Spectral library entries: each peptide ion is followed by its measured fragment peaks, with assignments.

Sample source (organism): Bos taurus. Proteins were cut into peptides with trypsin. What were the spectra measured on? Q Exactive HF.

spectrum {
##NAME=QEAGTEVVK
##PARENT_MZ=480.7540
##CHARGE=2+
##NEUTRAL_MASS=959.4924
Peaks
- 70.065 [3%]
- 72.081 [45%] (Imm-V)
- 74.060 [2%] (Imm-T)
- 83.061 [2%]
- 84.045 [29%] (Imm-E-H2O)
- 84.081 [15%] (Imm-K-NH3)
- 86.097 [12%]
- 88.039 [2%]
- 101.071 [19%] (a1+)
- 102.055 [8%] (Imm-E)
- 110.072 [8%]
- 120.080 [2%]
- 129.066 [11%] (int. AG)
- 129.102 [37%] (y1-H2O+)
- 130.050 [3%]
- 130.086 [29%] (y1-NH3+)
- 133.060 [3%]
- 136.076 [6%]
- 143.081 [2%]
- 147.113 [76%] (y1+)
- 159.076 [2%] (int. GT)
- 167.081 [6%]
- 175.118 [3%]
- 177.086 [3%]
- 195.076 [21%]
- 201.086 [3%] (int. EA)
- 203.084 [3%]
- 204.135 [7%]
- 205.081 [9%]
- 212.103 [15%]
- 212.962 [4%]
- 213.087 [25%]
- 223.069 [4%]
- 228.133 [2%]
- 228.169 [4%] (y2-H2O+)
- 230.113 [21%] (a2+)
- 240.096 [15%] (b2-H2O+)
- 240.132 [4%]
- 241.082 [35%] (b2-NH3+)
- 246.181 [37%] (y2+)
- 249.160 [7%]
- 258.112 [9%] (b2+)
- 258.143 [9%]
- 260.149 [3%]
- 276.156 [10%]
- 277.154 [5%]
- 278.157 [5%]
- 279.165 [4%] (y5-H2O++)
- 284.126 [7%]
- 288.116 [3%]
- 288.171 [2%] (y5++)
- 294.105 [3%]
- 307.677 [5%] (y6-H2O++)
- 311.132 [4%] (b3-H2O+)
- 312.119 [13%] (b3-NH3+)
- 329.144 [3%] (b3+)
- 330.164 [2%] (int. TEV)
- 334.126 [6%]
- 341.144 [5%]
- 343.156 [2%]
- 343.198 [26%] (y7-H2O++)
- 343.695 [5%] (y7-NH3++)
- 345.251 [13%] (y3+)
- 347.190 [6%]
- 349.196 [3%]
- 352.201 [2%] (y7++)
- 359.150 [3%]
- 367.198 [3%]
- 368.154 [2%] (b4-H2O+)
- 387.186 [7%] (int. GTEV)
- 430.227 [3%]
- 434.163 [2%]
- 440.211 [6%]
- 452.181 [8%]
- 454.228 [2%]
- 456.274 [3%] (y4-H2O+)
- 458.217 [8%]
- 462.737 [5%]
- 469.188 [2%]
- 470.182 [4%] (b5-NH3+)
- 471.748 [100%] (prec-H2O++)
- 472.735 [2%]
- 474.292 [11%] (y4+)
- 539.278 [4%]
- 557.294 [2%]
- 575.338 [11%] (y5+)
- 580.232 [2%]
- 581.219 [7%]
- 598.246 [21%] (b6-H2O+)
- 599.234 [5%] (b6-NH3+)
- 614.347 [8%] (y6-H2O+)
- 627.510 [2%]
- 632.361 [40%] (y6+)
- 669.311 [4%]
- 685.375 [4%] (y7-H2O+)
- 697.315 [24%] (b7-H2O+)
- 703.399 [39%] (y7+)
- 768.378 [2%]
- 796.380 [9%] (b8-H2O+)
- 832.436 [3%] (y8+)
}
ID confidence: 0.99

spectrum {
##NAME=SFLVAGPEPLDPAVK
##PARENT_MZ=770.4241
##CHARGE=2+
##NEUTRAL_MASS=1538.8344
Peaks
- 120.081 [34%] (Imm-F)
- 129.102 [25%] (y1-H2O+)
- 136.075 [27%]
- 147.113 [14%] (y1+)
- 147.169 [10%]
- 175.118 [11%]
- 180.877 [9%]
- 207.113 [24%] (a2+)
- 212.972 [22%]
- 217.132 [13%]
- 224.351 [10%]
- 235.107 [69%] (b2+)
- 246.181 [10%] (y2+)
- 258.145 [13%]
- 259.072 [47%]
- 286.139 [16%]
- 330.148 [35%]
- 348.191 [62%] (b3+)
- 357.212 [16%]
- 358.142 [100%]
- 387.189 [15%]
- 391.236 [11%]
- 414.269 [69%] (y4+)
- 447.258 [11%] (b4+)
- 483.274 [12%]
- 514.253 [15%]
- 518.778 [24%]
- 544.225 [12%]
- 592.304 [18%]
- 644.325 [18%]
- 646.317 [19%]
- 654.310 [16%]
- 663.378 [17%]
- 664.217 [10%]
- 672.318 [31%]
- 738.874 [14%]
- 739.431 [39%] (y7+)
- 743.393 [61%]
- 753.376 [28%]
- 765.356 [14%]
- 792.412 [11%]
- 965.526 [28%] (y9+)
- 1022.540 [41%] (y10+)
- 1036.544 [95%]
- 1093.578 [35%] (y11+)
}
ID confidence: 0.99

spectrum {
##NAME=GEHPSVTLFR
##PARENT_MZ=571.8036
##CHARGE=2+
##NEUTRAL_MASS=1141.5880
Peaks
- 84.045 [3%] (Imm-E-H2O)
- 84.081 [4%]
- 86.097 [16%] (Imm-L/I)
- 87.056 [2%]
- 91.049 [4%]
- 91.161 [1%]
- 101.071 [2%]
- 102.055 [2%] (Imm-E)
- 110.072 [65%] (Imm-H)
- 112.088 [2%] (Imm-R-NH3)
- 116.071 [1%]
- 120.081 [4%] (Imm-F)
- 129.103 [4%]
- 130.087 [1%]
- 136.075 [5%]
- 138.066 [4%]
- 141.066 [1%]
- 143.118 [4%]
- 147.113 [2%]
- 150.066 [2%]
- 156.077 [5%]
- 158.093 [2%] (y1-NH3+)
- 159.077 [2%] (a2+)
- 169.097 [1%]
- 171.113 [3%]
- 175.119 [17%] (y1+)
- 183.113 [2%] (int. VT-H2O)
- 185.091 [1%] (int. PS)
- 187.071 [1%] (b2+)
- 187.144 [2%] (int. TL-CO)
- 201.123 [8%] (int. VT)
- 204.858 [1%]
- 211.108 [1%]
- 212.958 [1%]
- 215.140 [2%] (int. TL)
- 228.134 [2%]
- 229.117 [5%]
- 233.091 [2%]
- 235.119 [7%] (int. HP)
- 244.130 [1%]
- 249.098 [3%] (int. EH-H2O)
- 251.103 [27%]
- 260.197 [2%]
- 267.109 [4%] (int. EH)
- 272.172 [11%]
- 274.188 [1%]
- 279.098 [18%]
- 280.138 [1%]
- 288.109 [7%]
- 289.092 [1%]
- 296.135 [2%] (a3+)
- 305.159 [2%] (y2-NH3+)
- 306.120 [39%] (b3-H2O+)
- 306.155 [1%]
- 310.143 [1%]
- 324.130 [46%] (b3+)
- 327.166 [3%]
- 338.182 [2%]
- 343.189 [1%]
- 344.193 [2%]
- 350.134 [10%]
- 367.196 [1%]
- 410.240 [8%] (y7++)
- 419.243 [1%]
- 435.277 [1%]
- 437.248 [2%]
- 456.256 [1%]
- 457.241 [2%]
- 469.764 [18%] (y8-H2O++)
- 478.770 [16%] (y8++)
- 480.281 [1%]
- 498.297 [1%]
- 506.776 [1%]
- 520.253 [1%]
- 536.320 [5%] (y4+)
- 554.281 [7%]
- 562.289 [2%]
- 562.797 [3%] (prec-H2O++)
- 565.309 [5%]
- 611.388 [3%]
- 628.344 [2%]
- 634.297 [2%]
- 635.389 [3%] (y5+)
- 675.355 [1%]
- 676.341 [2%]
- 684.361 [1%]
- 685.359 [2%]
- 693.367 [14%]
- 704.411 [1%] (y6-H2O+)
- 722.419 [13%] (y6+)
- 775.425 [1%]
- 792.438 [8%]
- 799.382 [2%]
- 800.390 [4%]
- 801.454 [3%] (y7-H2O+)
- 802.450 [3%] (y7-NH3+)
- 819.471 [100%] (y7+)
- 863.472 [10%]
- 913.474 [3%]
- 956.529 [2%] (y8+)
}
ID confidence: 0.99

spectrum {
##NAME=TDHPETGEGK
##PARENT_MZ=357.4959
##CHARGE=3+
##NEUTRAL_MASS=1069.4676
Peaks
- 75.064 [5%]
- 84.039 [5%]
- 84.045 [72%] (Imm-E-H2O)
- 84.081 [63%] (Imm-K-NH3)
- 86.097 [91%]
- 88.040 [8%] (Imm-D)
- 100.040 [4%]
- 101.071 [8%]
- 101.108 [7%] (Imm-K)
- 102.055 [28%] (Imm-E)
- 110.071 [94%] (Imm-H)
- 112.087 [9%]
- 115.087 [6%]
- 126.055 [8%]
- 128.081 [5%]
- 129.066 [6%]
- 129.102 [78%] (y1-H2O+)
- 130.087 [23%] (y1-NH3+)
- 136.075 [10%]
- 138.066 [6%]
- 143.118 [6%]
- 147.113 [37%] (y1+)
- 154.050 [15%]
- 156.077 [9%]
- 156.592 [12%]
- 157.109 [5%]
- 158.092 [7%]
- 159.075 [6%]
- 166.061 [7%]
- 171.076 [22%]
- 175.119 [68%]
- 183.076 [6%]
- 186.124 [13%] (y2-H2O+)
- 187.071 [7%]
- 189.087 [64%] (a2+)
- 192.111 [6%]
- 197.127 [5%]
- 199.107 [11%]
- 203.092 [5%]
- 204.134 [54%] (y2+)
- 207.088 [4%]
- 208.072 [5%]
- 208.605 [5%]
- 211.143 [5%]
- 212.101 [6%]
- 212.974 [5%]
- 215.139 [5%]
- 217.082 [67%] (b2+)
- 221.103 [5%]
- 223.155 [8%]
- 223.611 [5%]
- 225.098 [53%]
- 226.119 [6%]
- 227.102 [9%]
- 235.081 [5%]
- 235.118 [5%]
- 236.066 [15%]
- 240.098 [4%]
- 244.165 [8%]
- 248.112 [4%]
- 248.653 [17%]
- 253.093 [88%]
- 276.623 [11%]
- 294.168 [5%]
- 304.168 [13%]
- 304.670 [14%]
- 312.178 [36%]
- 313.175 [11%]
- 315.167 [7%] (y3-H2O+)
- 321.673 [4%]
- 328.147 [6%] (int. PET)
- 330.171 [8%]
- 330.676 [15%]
- 333.175 [5%] (y3+)
- 336.129 [12%] (b3-H2O+)
- 340.121 [7%]
- 348.180 [10%]
- 350.169 [7%] (y7-H2O++)
- 354.139 [11%] (b3+)
- 359.174 [22%] (y7++)
- 366.190 [7%]
- 383.214 [100%]
- 390.198 [24%] (y4+)
- 425.726 [6%]
- 427.701 [5%] (y8++)
- 451.195 [4%] (b4+)
- 473.231 [5%] (y5-H2O+)
- 476.212 [6%] (y9-H2O++)
- 485.216 [13%] (y9++)
- 491.245 [20%] (y5+)
- 496.298 [58%]
- 514.211 [5%] (int. PETGE)
- 515.221 [6%]
- 547.261 [4%]
- 575.260 [8%]
- 617.284 [9%]
- 620.283 [6%] (y6+)
- 625.341 [8%]
- 699.327 [7%] (y7-H2O+)
- 717.339 [41%] (y7+)
}
ID confidence: 0.99